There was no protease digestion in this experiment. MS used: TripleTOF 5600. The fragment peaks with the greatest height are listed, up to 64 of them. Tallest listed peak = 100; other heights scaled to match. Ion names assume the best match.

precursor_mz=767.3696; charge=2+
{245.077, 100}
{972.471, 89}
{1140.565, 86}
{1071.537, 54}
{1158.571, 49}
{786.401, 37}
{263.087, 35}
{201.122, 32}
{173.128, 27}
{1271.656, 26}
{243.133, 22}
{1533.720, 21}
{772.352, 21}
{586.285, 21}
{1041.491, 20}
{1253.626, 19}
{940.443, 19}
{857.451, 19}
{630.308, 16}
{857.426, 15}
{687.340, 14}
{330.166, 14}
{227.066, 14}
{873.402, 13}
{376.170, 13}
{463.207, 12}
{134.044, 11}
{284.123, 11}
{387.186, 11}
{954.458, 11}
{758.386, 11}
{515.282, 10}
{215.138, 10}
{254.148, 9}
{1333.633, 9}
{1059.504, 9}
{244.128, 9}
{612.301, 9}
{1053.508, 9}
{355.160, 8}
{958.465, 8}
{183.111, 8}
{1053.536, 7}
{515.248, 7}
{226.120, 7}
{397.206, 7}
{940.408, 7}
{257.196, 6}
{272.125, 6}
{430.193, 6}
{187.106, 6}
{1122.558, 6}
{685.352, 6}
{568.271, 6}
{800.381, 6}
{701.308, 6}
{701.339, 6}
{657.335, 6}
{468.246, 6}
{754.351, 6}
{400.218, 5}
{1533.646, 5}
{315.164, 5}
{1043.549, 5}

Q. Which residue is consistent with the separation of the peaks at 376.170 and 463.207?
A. Observed 87.037, residue mass 87.032, matched to serine (S).

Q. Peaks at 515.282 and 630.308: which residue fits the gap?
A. The peaks are 115.026 apart, matching aspartate (D) with residue mass 115.027.

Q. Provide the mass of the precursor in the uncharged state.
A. Multiplying (m/z − 1.00728) by 2 gives a neutral mass of 1532.725 Da.

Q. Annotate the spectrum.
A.
134.044	y1
263.087	y2
376.170	y3
463.207	y4
1333.633	y13
201.122	b2
387.186	b4
515.282	b5
630.308	b6
687.340	b7
786.401	b8
857.426	b9
972.471	b10
1071.537	b11
1158.571	b12
1271.656	b13
245.077	y2-H2O
183.111	b2-H2O
254.148	b3-H2O
612.301	b6-H2O
954.458	b10-H2O
1053.508	b11-H2O
1140.565	b12-H2O
1253.626	b13-H2O
173.128	a2
1533.720	precursor
187.106	int VS
215.138	int IE-CO
243.133	int IE
244.128	int DK
272.125	int DGV
315.164	int ADK
330.166	int SIE
400.218	int KDGV
430.193	int ADKD

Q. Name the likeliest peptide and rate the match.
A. VTADKDGVADVSIED
Conf.: high, 99%

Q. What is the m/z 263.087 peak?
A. m/z 263.087 = y2; the last 2 residues (ED), charge 1+.

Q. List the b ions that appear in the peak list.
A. b2, b4, b5, b6, b7, b8, b9, b10, b11, b12 and b13.

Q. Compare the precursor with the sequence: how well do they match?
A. A theoretical m/z of 767.3676 puts the error at +2.6 ppm.

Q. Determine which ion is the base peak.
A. The peak at m/z 245.077 is assigned to y2-H2O, which represents the last 2 residues (ED), charge 1+ after loss of water.